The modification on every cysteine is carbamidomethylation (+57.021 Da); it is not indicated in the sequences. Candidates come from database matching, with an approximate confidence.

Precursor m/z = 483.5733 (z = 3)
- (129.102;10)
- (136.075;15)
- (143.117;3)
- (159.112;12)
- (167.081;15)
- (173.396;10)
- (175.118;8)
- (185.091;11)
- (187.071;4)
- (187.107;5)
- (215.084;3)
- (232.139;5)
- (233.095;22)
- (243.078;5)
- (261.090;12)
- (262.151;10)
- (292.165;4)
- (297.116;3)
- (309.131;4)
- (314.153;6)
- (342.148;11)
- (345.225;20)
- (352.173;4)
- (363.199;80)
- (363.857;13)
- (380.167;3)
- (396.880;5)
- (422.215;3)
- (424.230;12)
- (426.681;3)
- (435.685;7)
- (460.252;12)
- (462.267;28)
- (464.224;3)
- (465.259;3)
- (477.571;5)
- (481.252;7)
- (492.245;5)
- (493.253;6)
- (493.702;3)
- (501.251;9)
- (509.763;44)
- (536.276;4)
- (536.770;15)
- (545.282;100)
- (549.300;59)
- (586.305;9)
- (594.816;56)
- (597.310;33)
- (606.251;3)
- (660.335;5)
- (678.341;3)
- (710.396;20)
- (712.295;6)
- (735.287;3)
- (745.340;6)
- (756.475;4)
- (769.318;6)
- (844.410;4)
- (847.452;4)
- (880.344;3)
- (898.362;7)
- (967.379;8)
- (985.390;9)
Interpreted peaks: 175.118 [y1], 232.139 [y2], 233.095 [a2], 243.078 [b2-H2O], 261.090 [b2], 309.131 [GNH internal], 342.148 [b3-H2O], 345.225 [y3], 363.857 [y10^3], 380.167 [AGNH internal], 396.880 [y11^3], 422.215 [GNHL internal], 424.230 [y7^2], 460.252 [y4], 477.571 [precursor-H2O^3], 481.252 [y8^2], 501.251 [y9-NH3^2], 509.763 [y9^2], 536.276 [y10-H2O^2], 536.770 [y10-NH3^2], 545.282 [y10^2], 586.305 [y11-NH3^2], 594.816 [y11^2], 597.310 [y5], 660.335 [y12^2], 710.396 [y6], 847.452 [y7]
Potential peptides:
* EMVAGNHLHDIGR, probability 99%
Modifications: none; Chemical formula: C60H97N21O19S; Calculated mass: 1447.6990 Da; Intensity explained: 54%; Bond coverage: 12 of 12; Protein: Methionine aminopeptidase (map, A0A0D8FXP9); Species: Ferrimicrobium acidiphilum

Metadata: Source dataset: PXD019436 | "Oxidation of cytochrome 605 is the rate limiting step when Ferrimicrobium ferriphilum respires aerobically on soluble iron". Derived from Ferrimicrobium acidiphilum DSM 19497. Conditions of this sample: run type: fraction series; strain: DSM 19497; material: cells; fraction: basic reverse phase fraction 06. The enzyme used for digestion was trypsin. MS instrument: Orbitrap Fusion | fragmentation: HCD.